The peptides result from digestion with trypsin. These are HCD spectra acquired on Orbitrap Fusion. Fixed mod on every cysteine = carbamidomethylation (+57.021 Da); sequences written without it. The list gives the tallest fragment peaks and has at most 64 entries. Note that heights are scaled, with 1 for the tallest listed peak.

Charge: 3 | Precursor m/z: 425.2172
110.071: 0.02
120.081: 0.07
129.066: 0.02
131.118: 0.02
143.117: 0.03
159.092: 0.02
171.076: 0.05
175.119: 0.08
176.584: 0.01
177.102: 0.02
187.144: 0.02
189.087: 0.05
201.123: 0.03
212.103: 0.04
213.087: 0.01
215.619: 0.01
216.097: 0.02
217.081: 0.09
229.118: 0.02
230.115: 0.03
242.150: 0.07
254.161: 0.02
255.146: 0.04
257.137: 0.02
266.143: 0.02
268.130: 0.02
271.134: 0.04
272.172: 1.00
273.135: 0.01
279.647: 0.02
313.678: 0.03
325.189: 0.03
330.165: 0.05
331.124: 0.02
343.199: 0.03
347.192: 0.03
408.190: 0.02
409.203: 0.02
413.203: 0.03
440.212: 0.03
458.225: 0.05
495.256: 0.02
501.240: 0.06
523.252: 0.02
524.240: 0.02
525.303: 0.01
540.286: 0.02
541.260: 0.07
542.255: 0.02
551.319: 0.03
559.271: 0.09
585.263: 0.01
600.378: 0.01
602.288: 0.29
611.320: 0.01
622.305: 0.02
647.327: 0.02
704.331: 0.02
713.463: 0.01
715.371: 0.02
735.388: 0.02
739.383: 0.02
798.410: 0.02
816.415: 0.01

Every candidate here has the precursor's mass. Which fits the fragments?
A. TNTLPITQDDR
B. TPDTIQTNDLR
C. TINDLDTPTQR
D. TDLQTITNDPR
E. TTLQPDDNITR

Choice D, TDLQTITNDPR. A count of matched b and y ions gives 2 for A, 1 for B, 1 for C, 10 for D and 1 for E.

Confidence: high
Fragment annotation:
175.119: y1
189.087: a2
201.123: internal DL-CO
212.103: internal QT-H2O
213.087: internal DP
216.097: internal TN
217.081: b2
229.118: internal DL
230.115: internal QT
242.150: internal LQ
254.161: y2-H2O
255.146: y2-NH3
272.172: y2
325.189: internal LQT-H2O
330.165: b3
331.124: internal TND
343.199: internal LQT
440.212: b4-H2O
458.225: b4
501.240: y4
541.260: b5-H2O
559.271: b5
585.263: y5-NH3
602.288: y5
715.371: y6
798.410: y7-H2O
816.415: y7